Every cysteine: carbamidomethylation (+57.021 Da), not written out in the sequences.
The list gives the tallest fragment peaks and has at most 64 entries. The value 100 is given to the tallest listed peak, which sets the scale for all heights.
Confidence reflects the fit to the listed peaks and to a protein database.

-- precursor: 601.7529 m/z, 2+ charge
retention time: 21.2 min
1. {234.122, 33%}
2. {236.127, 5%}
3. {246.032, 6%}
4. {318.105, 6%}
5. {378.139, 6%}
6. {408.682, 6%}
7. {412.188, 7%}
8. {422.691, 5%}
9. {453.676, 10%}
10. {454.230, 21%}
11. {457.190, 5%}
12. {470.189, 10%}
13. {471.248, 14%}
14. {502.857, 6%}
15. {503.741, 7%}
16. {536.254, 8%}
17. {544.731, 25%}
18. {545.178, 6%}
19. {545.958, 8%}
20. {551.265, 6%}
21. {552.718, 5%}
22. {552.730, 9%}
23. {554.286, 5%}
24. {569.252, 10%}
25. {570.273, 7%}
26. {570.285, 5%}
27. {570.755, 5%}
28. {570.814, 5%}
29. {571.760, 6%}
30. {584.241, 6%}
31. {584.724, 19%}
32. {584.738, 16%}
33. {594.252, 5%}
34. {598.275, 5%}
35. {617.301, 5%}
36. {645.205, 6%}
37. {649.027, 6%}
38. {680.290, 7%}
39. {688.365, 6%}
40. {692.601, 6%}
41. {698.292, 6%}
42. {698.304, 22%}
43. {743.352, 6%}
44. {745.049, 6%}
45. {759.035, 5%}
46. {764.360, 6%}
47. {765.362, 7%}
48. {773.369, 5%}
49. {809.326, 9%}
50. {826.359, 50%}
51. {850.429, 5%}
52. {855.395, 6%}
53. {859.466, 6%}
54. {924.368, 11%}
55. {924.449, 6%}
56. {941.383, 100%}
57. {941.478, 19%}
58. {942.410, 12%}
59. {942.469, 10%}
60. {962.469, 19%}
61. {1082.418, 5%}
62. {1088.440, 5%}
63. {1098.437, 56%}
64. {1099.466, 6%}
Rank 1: NFDQEDGSYK (prob. 0.99)
Chemical formula: C51H71N13O21; Mass error: +2.1 ppm; Observed mass: 1201.491 Da
Ion assignments:
* 454.23 = y4+
* 569.25 = y5+
* 698.30 = y6+
* 826.36 = y7+
* 941.38 = y8+
* 1088.44 = y9+
* 544.73 = y9++
* 680.29 = y6-H2O+
* 809.33 = y7-NH3+
* 924.37 = y8-NH3+
* 234.12 = a2+

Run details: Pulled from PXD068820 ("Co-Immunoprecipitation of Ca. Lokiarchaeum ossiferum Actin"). The sample under study is from Candidatus Lokiarchaeum ossiferum. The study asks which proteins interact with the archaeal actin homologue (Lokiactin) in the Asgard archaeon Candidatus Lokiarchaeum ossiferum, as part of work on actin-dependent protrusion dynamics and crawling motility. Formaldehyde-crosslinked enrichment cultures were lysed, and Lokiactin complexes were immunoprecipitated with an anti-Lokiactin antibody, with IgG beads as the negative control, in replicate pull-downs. The sample: material: formaldehyde-crosslinked cell lysate; treatment: anti-Lokiactin antibody pull-down; extract: immunoprecipitation, on-bead digest. Protease: trypsin. Spectrometer: timsTOF HT.